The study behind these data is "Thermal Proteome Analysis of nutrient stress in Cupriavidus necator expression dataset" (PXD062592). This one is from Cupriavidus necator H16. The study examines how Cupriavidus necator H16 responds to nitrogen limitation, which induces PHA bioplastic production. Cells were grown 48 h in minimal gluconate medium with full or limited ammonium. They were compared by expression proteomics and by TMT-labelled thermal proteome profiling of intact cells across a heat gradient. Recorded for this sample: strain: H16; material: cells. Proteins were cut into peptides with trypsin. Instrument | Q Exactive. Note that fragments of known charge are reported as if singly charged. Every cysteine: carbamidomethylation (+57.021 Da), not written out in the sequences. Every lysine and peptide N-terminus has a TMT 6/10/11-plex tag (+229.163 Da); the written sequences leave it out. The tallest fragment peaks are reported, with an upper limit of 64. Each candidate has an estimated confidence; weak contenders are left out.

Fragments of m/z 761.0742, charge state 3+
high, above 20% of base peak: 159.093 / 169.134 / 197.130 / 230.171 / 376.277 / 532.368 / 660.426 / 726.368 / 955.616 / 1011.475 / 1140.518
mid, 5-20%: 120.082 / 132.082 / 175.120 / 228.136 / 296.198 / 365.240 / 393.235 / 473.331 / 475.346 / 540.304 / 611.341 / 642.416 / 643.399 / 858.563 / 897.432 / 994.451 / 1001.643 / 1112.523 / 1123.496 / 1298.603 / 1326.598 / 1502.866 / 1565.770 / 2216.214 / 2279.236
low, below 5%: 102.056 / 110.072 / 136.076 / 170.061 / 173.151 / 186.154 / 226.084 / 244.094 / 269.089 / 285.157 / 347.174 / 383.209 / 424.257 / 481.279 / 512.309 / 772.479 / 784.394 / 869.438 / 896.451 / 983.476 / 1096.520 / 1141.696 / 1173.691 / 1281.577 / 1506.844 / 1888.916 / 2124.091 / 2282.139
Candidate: YFADGNNEWPVVQGVK - 0.99
PTMs: only the fixed ones
Calculated monoisotopic mass: 2280.1945 Da
Mass error: +2.8 ppm
Backbone bonds with an ion: 13 of 15
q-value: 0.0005
Source protein: ABC-type transporter, periplasmic component: FeTfamily (H16_A0759, Q0KDL4)
Observed mass: 2280.201 Da
Annotation:
ion	m/z
y1 +K	376.277
y2 +V	475.346
y3 +G	532.368
y4 +Q	660.426
y6 +VV	858.563
y7 +P	955.616
y8 +W	1141.696
b1 +Y	393.235
b2 +F	540.304
b3 +A	611.341
b4 +D	726.368
b6 +GN	897.432
b7 +N	1011.475
b8 +E	1140.518
b9 +W	1326.598
y4-H2O	642.416
y4-NH3	643.399
b7-NH3	994.451
b8-NH3	1123.496
b15-NH3	1888.916
a1	365.240
a2	512.309
a6	869.438
a7	983.476
a8	1112.523
a9	1298.603
int. PV-CO	169.134
int. PV	197.130
int. NE-H2O	226.084
int. VQ	228.136
int. NE	244.094
int. VQG	285.157
int. PVV	296.198
int. WPV	383.209
int. PVVQ	424.257
int. PVVQG	481.279
imm E	102.056
imm F	120.082
imm Y	136.076
imm W	159.093
whole tag	230.171